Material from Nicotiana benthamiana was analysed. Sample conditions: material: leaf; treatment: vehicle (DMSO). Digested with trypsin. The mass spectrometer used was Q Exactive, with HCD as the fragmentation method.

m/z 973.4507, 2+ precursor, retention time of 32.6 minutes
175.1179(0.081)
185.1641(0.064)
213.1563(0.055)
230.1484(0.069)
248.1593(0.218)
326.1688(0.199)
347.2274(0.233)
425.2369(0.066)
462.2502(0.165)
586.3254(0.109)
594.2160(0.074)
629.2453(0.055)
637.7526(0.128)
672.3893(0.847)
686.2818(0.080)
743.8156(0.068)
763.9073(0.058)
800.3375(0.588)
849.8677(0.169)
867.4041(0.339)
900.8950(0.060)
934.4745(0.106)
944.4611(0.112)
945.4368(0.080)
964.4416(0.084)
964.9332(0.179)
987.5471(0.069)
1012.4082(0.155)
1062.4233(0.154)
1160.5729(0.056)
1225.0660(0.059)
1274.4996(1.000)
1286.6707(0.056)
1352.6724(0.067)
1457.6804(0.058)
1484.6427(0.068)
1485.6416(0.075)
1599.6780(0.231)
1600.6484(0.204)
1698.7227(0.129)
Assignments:
248.16 → y2 +TK
347.23 → y3 +V
462.25 → y4 +D
672.39 → y6 +PL
934.47 → y8 +FD
1352.67 → y11 +RFD
867.40 → y14++ +HED
594.22 → b5
1012.41 → b8 +RFD
1274.50 → b10 +FD
637.75 → b10++
686.28 → b11++ +P
1484.64 → b12 +L
1599.68 → b13 +D
800.34 → b13++
1698.72 → b14 +V
849.87 → b14++
230.15 → y2-H2O
629.25 → b10-NH3++
964.44 → prec-H2O++
964.93 → prec-NH3++
326.17 → int(DPL)
425.24 → int(PLDV)
1485.64 → b12 iso1
Candidate: PDHEDRFDFDPLDVTK [0.99]
Mods: none
Elemental formula: C86H124N22O30
Mass error: +0.8 ppm
Intensity explained: 80%
Cleavages seen: 8 of 15
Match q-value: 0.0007
Precursor neutral mass: 1944.887 Da
Specificity: one end was not made by the enzyme